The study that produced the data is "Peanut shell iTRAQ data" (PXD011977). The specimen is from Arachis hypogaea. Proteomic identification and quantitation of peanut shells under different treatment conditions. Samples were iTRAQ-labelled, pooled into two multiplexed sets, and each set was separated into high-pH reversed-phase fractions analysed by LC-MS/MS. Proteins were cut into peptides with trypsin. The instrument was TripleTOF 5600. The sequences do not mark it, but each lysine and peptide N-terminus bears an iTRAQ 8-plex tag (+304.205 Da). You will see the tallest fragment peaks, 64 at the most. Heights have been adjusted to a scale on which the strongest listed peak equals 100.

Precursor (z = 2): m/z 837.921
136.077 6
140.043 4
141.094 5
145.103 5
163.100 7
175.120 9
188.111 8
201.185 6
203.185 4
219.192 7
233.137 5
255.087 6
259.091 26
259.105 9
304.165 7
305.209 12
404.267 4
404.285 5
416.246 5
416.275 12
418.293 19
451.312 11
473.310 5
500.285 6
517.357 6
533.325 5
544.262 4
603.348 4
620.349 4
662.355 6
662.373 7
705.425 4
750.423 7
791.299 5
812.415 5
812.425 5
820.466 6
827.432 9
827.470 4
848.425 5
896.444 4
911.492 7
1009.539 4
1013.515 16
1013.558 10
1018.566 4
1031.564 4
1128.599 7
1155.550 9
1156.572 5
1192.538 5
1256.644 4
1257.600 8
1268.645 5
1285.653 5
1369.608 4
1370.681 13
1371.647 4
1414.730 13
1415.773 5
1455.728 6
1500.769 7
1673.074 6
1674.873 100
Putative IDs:
  LEDWPVMPVER, 98%
PTMs: only the fixed ones
Chemical formula: C69[13C]7H119N18[15N]O21S
Calculated monoisotopic mass: 1673.8754 Da
Backbone bonds with an ion: 6 of 10
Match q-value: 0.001
Measured neutral mass: 1673.827 Da
Fragment annotation:
y1: 175.120
y2: 304.165
y4: 500.285
y7: 827.432
y8: 1013.515
y10: 1257.600
b1: 418.293
b3: 662.373
b10: 1500.769